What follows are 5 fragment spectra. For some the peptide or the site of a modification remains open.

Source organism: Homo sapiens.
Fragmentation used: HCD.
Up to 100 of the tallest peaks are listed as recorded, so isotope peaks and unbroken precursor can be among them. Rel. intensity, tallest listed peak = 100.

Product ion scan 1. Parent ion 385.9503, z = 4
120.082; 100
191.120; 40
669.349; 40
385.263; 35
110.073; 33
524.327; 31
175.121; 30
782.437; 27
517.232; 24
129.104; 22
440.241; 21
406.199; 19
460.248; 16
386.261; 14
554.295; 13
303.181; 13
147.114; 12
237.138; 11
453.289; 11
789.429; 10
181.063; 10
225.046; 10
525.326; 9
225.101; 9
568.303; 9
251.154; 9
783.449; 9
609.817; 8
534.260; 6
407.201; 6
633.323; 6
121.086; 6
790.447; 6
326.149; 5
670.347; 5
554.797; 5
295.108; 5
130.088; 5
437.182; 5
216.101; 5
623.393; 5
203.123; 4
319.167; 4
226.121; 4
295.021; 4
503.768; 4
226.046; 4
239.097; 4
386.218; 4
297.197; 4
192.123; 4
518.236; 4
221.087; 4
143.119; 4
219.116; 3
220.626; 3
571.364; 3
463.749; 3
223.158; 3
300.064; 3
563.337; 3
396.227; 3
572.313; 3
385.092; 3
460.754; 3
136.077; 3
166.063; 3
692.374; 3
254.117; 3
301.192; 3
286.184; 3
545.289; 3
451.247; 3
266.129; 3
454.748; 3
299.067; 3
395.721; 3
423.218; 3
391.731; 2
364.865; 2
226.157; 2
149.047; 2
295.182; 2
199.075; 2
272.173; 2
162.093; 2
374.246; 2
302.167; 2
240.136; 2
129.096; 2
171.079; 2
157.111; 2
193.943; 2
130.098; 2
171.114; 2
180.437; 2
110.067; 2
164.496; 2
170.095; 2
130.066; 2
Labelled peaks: 175.12 y1, 303.18 y2, 440.24 y3, 220.63 y3^2, 568.30 y4, 669.35 y5, 782.44 y6, 460.25 y7^2, 503.77 y8^2, 554.30 y9^2, 219.12 b2, 157.11 y1-H2O, 423.22 y3-NH3, 451.25 y7-H2O^2, 545.29 y9-H2O^2, 609.82 y10-NH3^2, 191.12 a2, 216.10 int(SQ), 223.16 int(HL-CO), 225.10 int(SH), 251.15 int(HL), 266.13 int(QH), 326.15 int(TSH), 110.07 immonium H, 120.08 immonium F, 121.09 immonium F isotope, 192.12 a2 isotope, 460.75 y7^2 isotope, 554.80 y9^2 isotope, 670.35 y5 isotope
First choice: AFSQTSHLTQHQR
Conf.: low
Not ruled out: AFSQSTHLTQHQR (very low)
More than one peptide fits the precursor and some of the fragments.

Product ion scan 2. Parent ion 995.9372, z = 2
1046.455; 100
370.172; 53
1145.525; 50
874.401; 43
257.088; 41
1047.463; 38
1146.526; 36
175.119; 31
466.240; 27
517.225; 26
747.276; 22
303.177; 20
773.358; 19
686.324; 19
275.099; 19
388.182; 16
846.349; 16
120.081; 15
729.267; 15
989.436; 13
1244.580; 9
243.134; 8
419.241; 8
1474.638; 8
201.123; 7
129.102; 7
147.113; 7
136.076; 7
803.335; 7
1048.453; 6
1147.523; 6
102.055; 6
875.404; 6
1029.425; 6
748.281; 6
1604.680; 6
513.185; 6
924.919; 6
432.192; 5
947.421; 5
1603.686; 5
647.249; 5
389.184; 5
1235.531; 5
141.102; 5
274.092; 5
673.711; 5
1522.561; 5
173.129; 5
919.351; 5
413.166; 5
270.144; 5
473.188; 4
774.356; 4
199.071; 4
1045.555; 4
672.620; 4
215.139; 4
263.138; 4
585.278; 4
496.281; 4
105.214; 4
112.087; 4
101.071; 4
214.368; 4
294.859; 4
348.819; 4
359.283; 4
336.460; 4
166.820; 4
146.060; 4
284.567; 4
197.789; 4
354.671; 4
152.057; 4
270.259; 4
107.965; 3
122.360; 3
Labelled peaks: 175.12 y1, 303.18 y2, 466.24 y3, 686.32 y5, 773.36 y6, 874.40 y7, 989.44 y8, 1046.46 y9, 1145.53 y10, 1244.58 y11, 1474.64 y13, 1603.69 y14, 275.10 b3, 388.18 b4, 517.23 b5, 747.28 b7, 846.35 b8, 1029.43 y9-NH3, 257.09 b3-H2O, 370.17 b4-H2O, 729.27 b7-H2O, 173.13 int(SL-CO), 201.12 int(SL), 215.14 int(LE-CO), 243.13 int(LE), 473.19 int(LEDD), 101.07 immonium Q, 102.06 immonium E, 112.09 immonium R-NH3, 136.08 immonium Y, 389.18 b4 isotope, 748.28 b7 isotope, 774.36 y6 isotope, 875.40 y7 isotope, 1047.46 y9 isotope, 1146.53 y10 isotope, 1147.52 y10 2nd isotope, 1604.68 y14 isotope
First choice: [+43.0058]-GSSLEDDVVGDTSGYYQR
Conf.: very high

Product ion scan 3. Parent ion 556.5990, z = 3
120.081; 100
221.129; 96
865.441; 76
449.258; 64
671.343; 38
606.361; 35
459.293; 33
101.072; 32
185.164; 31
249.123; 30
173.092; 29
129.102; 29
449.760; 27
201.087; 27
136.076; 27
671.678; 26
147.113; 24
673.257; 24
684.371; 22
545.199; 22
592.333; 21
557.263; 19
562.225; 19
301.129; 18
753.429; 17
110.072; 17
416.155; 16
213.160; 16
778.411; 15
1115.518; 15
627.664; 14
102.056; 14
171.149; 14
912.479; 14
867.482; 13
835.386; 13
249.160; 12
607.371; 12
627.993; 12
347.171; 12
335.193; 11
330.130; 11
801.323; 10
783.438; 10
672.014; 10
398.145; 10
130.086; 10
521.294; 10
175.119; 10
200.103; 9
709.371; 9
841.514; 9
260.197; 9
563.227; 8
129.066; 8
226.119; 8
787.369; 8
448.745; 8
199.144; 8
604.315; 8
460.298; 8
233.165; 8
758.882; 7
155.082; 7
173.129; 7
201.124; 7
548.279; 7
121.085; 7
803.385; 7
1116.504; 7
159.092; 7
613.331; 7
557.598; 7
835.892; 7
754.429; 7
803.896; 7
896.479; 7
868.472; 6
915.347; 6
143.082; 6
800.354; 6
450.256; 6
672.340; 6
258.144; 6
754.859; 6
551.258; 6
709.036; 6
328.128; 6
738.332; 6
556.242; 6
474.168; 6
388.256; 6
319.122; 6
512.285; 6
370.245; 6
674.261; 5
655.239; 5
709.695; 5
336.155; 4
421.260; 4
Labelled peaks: 147.11 y1, 260.20 y2, 388.26 y3, 459.29 y4, 606.36 y5, 753.43 y6, 301.13 b2, 416.16 b3, 545.20 b4, 673.26 b5, 801.32 b6, 129.10 y1-H2O, 130.09 y1-NH3, 370.25 y3-H2O, 398.15 b3-H2O, 328.13 b5-H2O^2, 347.17 int(FAQ), 101.07 immonium Q, 102.06 immonium E, 110.07 immonium H, 120.08 immonium F, 136.08 immonium Y, 121.09 immonium F isotope, 460.30 y4 isotope, 674.26 b5 isotope, 754.43 y6 isotope
First choice: HYDEQQNFFAQIK
Conf.: very high

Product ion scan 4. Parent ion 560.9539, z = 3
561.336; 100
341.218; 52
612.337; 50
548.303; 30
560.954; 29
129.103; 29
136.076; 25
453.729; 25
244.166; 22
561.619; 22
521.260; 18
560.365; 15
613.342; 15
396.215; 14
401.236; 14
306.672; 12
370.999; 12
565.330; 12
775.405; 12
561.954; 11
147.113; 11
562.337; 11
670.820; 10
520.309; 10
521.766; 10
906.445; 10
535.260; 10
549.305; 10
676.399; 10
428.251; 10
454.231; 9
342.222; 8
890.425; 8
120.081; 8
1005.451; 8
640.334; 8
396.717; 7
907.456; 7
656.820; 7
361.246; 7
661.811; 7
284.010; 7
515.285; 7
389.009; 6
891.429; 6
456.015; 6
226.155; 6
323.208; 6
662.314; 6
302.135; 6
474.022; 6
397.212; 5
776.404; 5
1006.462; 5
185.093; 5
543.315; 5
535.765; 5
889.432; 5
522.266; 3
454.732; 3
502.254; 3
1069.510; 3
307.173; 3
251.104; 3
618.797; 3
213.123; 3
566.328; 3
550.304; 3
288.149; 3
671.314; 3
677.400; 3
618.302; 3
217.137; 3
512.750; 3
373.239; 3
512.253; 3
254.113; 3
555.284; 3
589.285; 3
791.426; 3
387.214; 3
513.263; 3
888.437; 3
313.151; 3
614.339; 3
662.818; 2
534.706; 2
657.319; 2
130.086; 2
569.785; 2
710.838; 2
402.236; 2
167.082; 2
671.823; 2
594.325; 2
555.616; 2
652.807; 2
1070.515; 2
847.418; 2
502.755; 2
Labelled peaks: 147.11 y1, 244.17 y2, 341.22 y3, 428.25 y4, 515.29 y5, 612.34 y6, 306.67 y6^2, 775.41 y7, 890.43 y8, 1005.45 y9, 288.15 b2, 401.24 b3, 548.30 b4, 676.40 b5, 791.43 b6, 396.22 b6^2, 906.45 b7, 453.73 b7^2, 1069.51 b8, 535.26 b8^2, 670.82 b11^2, 129.10 y1-H2O, 130.09 y1-NH3, 226.16 y2-H2O, 323.21 y3-H2O, 594.33 y6-H2O, 387.21 b6-H2O^2, 888.44 b7-H2O, 889.43 b7-NH3, 618.30 b10-H2O^2, 618.80 b10-NH3^2, 661.81 b11-H2O^2, 710.84 b12-NH3^2, 373.24 a3, 520.31 a4, 555.28 parent-NH3^3, 560.95 parent^3, 167.08 int(PS-H2O), 185.09 int(PS), 120.08 immonium F, 136.08 immonium Y, 307.17 y6^2 isotope, 342.22 y3 isotope, 396.72 b6^2 isotope, 402.24 b3 isotope, 454.23 b7^2 isotope, 454.73 b7^2 2nd isotope, 535.77 b8^2 isotope, 549.31 b4 isotope, 550.30 b4 2nd isotope, 555.62 parent-NH3^3 isotope, 613.34 y6 isotope, 662.31 b11-H2O^2 isotope, 662.82 b11-H2O^2 2nd isotope, 677.40 b5 isotope, 776.40 y7 isotope, 891.43 y8 isotope, 907.46 b7 isotope, 1006.46 y9 isotope, 1070.52 b8 isotope
First choice: RMLFKDDYPSSPPK
Conf.: very high

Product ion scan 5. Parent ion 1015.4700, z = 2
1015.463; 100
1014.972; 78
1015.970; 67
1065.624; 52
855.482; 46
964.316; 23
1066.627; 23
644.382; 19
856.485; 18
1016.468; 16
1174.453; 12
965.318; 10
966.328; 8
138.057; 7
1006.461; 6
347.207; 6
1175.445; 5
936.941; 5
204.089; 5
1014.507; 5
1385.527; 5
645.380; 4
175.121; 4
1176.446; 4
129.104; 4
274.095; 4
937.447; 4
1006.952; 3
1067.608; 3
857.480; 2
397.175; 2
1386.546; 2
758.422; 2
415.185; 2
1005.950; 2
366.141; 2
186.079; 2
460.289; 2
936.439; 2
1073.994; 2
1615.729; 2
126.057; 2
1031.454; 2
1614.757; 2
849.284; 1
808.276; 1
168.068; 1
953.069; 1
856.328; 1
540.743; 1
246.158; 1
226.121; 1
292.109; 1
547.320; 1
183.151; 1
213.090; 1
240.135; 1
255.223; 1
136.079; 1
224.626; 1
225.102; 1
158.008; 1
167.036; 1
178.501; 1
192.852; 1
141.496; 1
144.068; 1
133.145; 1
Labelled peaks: 175.12 y1, 246.16 y2, 347.21 y3, 460.29 y4, 547.32 y5, 644.38 y6, 758.42 y7, 855.48 y8, 1065.62 y10, 1006.46 parent-H2O^2, 213.09 int(DP), 645.38 y6 isotope, 856.49 y8 isotope, 1066.63 y10 isotope
First choice: [+42.0106]-KEC[+57.0215]TEC[+57.0215]DPLPNPSLTAR
Conf.: very high